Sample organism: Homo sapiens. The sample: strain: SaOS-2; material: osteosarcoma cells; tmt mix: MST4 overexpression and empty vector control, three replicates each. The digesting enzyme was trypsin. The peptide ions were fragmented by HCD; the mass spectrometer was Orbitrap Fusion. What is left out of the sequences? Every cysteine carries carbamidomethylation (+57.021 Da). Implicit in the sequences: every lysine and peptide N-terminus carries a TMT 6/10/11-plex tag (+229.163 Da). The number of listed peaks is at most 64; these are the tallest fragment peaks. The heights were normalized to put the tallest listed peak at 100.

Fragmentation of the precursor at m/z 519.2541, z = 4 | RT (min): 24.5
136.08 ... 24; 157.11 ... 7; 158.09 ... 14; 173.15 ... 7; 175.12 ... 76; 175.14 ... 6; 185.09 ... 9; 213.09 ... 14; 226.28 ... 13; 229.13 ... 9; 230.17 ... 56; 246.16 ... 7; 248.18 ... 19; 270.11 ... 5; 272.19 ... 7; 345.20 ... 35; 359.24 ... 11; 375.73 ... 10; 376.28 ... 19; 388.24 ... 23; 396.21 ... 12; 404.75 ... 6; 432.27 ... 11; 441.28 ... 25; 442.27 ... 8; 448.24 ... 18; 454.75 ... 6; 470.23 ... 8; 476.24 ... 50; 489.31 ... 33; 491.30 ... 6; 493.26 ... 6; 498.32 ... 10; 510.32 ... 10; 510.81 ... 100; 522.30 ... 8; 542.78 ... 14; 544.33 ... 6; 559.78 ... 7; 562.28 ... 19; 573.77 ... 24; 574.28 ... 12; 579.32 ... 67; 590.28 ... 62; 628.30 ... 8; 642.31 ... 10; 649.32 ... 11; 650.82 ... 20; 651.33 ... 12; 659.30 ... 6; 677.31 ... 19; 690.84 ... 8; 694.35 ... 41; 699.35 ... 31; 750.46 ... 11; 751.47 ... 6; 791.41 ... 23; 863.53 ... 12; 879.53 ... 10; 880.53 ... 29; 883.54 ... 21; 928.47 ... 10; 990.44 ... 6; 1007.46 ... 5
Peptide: DMNSPTDRHPDGYLAR
Certainty: secure
Formula: C84[13C]4H137N26[15N]O29S; Precursor mass error: -1.3 ppm; Intensity explained: 60%; Cleavages seen: 14 of 15; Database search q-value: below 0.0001; Species: Homo sapiens; Precursor neutral mass: 2072.987 Da
Annotation: 136.08 -> imm. Y, 157.11 -> y1-H2O, 158.09 -> y1-NH3, 175.12 -> y1, 185.09 -> internal SP, 213.09 -> internal PD, 229.13 -> y2-NH3, 230.17 -> intact tag, 246.16 -> y2, 270.11 -> internal PDG, 345.20 -> b1, 359.24 -> y3, 396.21 -> y7++, 448.24 -> a2, 470.23 -> internal PTDR, 476.24 -> b2, 522.30 -> y4, 542.78 -> y9++, 562.28 -> a3, 573.77 -> b8++, 579.32 -> y5, 590.28 -> b3, 642.31 -> b9++, 650.82 -> y11++, 659.30 -> b4-H2O, 677.31 -> b4, 690.84 -> b10++, 694.35 -> y6, 699.35 -> y12++, 791.41 -> y7, 928.47 -> y8, 990.44 -> b7